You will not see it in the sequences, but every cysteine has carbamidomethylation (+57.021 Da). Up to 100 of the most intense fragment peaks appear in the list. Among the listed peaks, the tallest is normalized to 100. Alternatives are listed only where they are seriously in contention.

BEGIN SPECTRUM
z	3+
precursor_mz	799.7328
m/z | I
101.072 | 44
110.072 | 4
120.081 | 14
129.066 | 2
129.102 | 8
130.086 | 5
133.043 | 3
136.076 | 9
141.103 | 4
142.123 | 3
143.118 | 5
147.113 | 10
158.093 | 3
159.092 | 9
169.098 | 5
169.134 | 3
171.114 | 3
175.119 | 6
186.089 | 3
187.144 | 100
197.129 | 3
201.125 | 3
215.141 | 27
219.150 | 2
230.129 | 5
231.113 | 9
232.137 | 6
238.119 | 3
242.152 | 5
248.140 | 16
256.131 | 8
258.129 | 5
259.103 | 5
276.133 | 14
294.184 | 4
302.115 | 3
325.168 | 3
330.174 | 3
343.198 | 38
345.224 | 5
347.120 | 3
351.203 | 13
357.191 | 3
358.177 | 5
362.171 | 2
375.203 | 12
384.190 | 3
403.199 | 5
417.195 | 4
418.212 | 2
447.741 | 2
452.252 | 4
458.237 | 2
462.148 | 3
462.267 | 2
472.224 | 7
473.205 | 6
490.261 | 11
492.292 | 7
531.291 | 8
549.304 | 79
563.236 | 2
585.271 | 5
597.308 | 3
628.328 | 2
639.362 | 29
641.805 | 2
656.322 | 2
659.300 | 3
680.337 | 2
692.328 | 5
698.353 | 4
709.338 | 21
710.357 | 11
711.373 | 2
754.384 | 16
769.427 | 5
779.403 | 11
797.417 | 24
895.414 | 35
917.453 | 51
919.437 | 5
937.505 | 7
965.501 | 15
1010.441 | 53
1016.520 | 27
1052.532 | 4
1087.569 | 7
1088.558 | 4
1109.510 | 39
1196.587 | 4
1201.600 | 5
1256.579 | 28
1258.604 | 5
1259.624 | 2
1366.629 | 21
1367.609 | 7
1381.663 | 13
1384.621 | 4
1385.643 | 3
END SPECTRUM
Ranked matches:
1) VPRDELSPASSGNAVYDFFIGR, 0.99
Modifications: none
Elemental formula: C107H161N29O34
Theoretical neutral mass: 2396.1761 Da
Bonds covered: 17 of 21
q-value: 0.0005
Order not shown by the fragments: V1-P2, R3-E5, L6-S7
Labelled peaks: 120.081 [imm(F)], 136.076 [imm(Y)], 158.093 [y1-NH3], 169.134 [a2], 175.119 [y1], 197.129 [b2], 232.137 [y2], 238.119 [int(SPA-H2O)], 256.131 [int(SPA)], 259.103 [int(SGN)], 345.224 [y3], 447.741 [b8++], 492.292 [y4], 597.308 [b5], 639.362 [y5], 754.384 [y6], 779.403 [b7-H2O], 797.417 [b7], 917.453 [y7], 937.505 [a9], 965.501 [b9], 1016.520 [y8], 1052.532 [b10], 1087.569 [y9], 1196.587 [b12], 1201.600 [y10], 1258.604 [y11], 1381.663 [b14]

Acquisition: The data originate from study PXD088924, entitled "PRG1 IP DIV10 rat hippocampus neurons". Source organism: Rattus norvegicus. Recorded for this sample: material: primary hippocampal neurons, immunoprecipitate; time: 10 days in vitro. Digestion protease: trypsin. MS instrument: Q Exactive HF-X. Peaks come from MaxQuant's processed lists, in which most multiply charged fragments are given as 1+.